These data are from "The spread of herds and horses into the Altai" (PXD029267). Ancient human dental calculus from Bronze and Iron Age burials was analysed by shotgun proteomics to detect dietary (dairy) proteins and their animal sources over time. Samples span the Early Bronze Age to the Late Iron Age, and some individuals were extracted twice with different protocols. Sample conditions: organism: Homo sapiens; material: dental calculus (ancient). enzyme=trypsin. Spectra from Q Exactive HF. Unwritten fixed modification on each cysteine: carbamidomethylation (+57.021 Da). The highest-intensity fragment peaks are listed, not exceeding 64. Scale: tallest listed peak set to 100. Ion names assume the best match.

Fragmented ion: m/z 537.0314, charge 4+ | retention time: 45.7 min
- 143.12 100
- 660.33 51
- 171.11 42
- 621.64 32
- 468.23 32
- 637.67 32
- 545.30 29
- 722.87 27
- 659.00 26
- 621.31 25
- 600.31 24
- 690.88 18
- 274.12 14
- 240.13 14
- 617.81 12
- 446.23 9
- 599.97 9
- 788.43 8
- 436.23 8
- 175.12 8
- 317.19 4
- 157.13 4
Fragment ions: 175.12 y1, 317.19 y3, 446.23 y4, 545.30 y5, 660.33 y6, 788.43 y7, 468.23 y8^2+, 617.81 y11^2+, 722.87 y13^2+, 621.31 y16^3+, 659.00 y17^3+, 171.11 b2, 436.23 y8-CH4SO^2+, 690.88 y13-CH4SO^2+, 143.12 a2, 274.12 internal-LC, 621.64 y16^3+ isotope
Peptide: AVLCEKPIALDM[+15.9949]KDVEAAR, probability 99%
Modifications: oxidation on M12
Calculated mass: 2144.0970 Da
Error: -0.2 ppm
Share of listed intensity explained: 84%
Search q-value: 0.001
Observed mass: 2144.096 Da
Residues the ladder does not order: A1-V2, C4-K6, P7-I8, A9-D11